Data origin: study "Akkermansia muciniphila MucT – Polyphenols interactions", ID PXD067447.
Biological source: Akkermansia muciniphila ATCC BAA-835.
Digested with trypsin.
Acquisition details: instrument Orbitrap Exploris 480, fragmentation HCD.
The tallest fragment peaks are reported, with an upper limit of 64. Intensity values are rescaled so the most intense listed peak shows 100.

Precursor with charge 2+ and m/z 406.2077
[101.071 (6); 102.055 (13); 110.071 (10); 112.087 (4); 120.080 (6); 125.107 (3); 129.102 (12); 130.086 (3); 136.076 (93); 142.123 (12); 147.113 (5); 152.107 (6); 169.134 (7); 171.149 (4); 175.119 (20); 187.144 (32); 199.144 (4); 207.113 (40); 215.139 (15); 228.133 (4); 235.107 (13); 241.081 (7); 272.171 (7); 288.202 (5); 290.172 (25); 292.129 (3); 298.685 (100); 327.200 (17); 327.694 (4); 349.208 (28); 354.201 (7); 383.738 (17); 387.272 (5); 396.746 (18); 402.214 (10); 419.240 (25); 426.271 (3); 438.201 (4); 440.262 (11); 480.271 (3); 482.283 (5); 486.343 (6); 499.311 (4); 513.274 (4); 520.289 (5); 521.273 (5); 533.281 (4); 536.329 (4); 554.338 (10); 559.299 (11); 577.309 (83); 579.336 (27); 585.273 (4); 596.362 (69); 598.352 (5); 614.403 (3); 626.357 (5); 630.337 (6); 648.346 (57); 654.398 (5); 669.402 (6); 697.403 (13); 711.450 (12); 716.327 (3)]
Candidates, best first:
1. YAGTPFR (confident)
Modifications: none | Molecular formula: C38H54N10O10 | From protein: Mg chelatase, subunit ChlI (Amuc_0788, B2UQ87) | Location: 428-434 | Taxon: Akkermansia muciniphila
Annotated peaks: 175.119: y1, 419.240: y3, 520.289: y4, 577.309: y5, 648.346: y6, 235.107: b2, 292.129: b3, 402.214: y3-NH3, 559.299: y5-H2O, 630.337: y6-H2O, 207.113: a2, 112.087: R-NH3 immonium, 120.080: F immonium, 136.076: Y immonium